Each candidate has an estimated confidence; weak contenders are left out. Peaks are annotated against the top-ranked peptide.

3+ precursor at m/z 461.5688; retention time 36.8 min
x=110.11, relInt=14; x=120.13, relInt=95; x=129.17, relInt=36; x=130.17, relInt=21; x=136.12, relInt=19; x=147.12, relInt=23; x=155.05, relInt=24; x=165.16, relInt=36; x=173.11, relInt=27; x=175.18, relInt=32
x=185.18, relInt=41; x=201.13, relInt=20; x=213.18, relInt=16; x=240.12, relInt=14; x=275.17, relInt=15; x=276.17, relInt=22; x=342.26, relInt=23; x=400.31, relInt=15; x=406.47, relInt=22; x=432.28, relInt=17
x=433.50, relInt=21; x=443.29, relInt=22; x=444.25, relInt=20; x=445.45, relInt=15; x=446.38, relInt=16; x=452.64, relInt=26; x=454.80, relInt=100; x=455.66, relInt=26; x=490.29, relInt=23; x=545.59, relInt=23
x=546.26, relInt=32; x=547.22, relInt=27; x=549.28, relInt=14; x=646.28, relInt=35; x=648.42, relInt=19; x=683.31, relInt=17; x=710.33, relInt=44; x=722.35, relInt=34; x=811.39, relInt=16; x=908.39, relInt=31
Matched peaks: 175.18 = y1 | 173.11 = y3 2+ | 432.28 = y4 | 546.26 = y5 | 683.31 = y6 | 342.26 = y6 2+ | 811.39 = y8 | 406.47 = y8 2+ | 908.39 = y9 | 454.80 = y9 2+ | 490.29 = y10 2+ | 276.17 = b2 | 110.11 = H immonium | 120.13 = F immonium
Proposed peptide: FQQAPGAHNSLGR
Confidence: almost certain
Modified residues: none
Calculated mass: 1381.6851 Da
Mass error: -0.4 ppm
Share of listed intensity explained: 43%
Bond coverage: 9 of 12
Neutral mass: 1381.685 Da
Stretches of unproven order: F1-Q2, G6-A7, L11-G12

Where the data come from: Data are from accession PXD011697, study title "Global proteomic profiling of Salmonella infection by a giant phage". Derived from Salmonella phage SPN3US. Experimental condition: material: cells; medium: M9CA medium with glucose. Digest: trypsin. Instrument | Orbitrap Fusion Lumos. Fragments were measured at unit resolution, so match them within 0.5 m/z.